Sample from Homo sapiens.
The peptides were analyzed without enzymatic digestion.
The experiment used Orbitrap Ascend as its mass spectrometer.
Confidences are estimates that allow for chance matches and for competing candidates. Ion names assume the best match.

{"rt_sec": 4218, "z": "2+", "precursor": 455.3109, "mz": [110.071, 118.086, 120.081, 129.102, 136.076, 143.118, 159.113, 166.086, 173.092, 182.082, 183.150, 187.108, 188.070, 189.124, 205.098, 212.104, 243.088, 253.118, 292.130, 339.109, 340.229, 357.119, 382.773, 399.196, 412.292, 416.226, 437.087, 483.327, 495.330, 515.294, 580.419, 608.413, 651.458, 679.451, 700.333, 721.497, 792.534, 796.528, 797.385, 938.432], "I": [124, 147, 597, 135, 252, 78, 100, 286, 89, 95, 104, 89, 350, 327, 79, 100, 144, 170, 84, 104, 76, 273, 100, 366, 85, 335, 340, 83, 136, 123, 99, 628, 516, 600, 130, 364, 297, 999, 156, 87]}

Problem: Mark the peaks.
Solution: y1 (118.086); y2 (189.124); y8 (796.528); b6 (608.413); b7 (721.497); b8 (792.534); a2 (183.150); a6 (580.419); internal-KAVI (412.292); internal-PVKAV (495.330)

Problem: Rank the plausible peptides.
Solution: IPVKAVIAV - good

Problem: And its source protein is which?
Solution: Transmembrane protein 131 (TMEM131, Q92545), residues 660 to 668.

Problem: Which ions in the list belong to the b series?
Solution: b6, b7 and b8.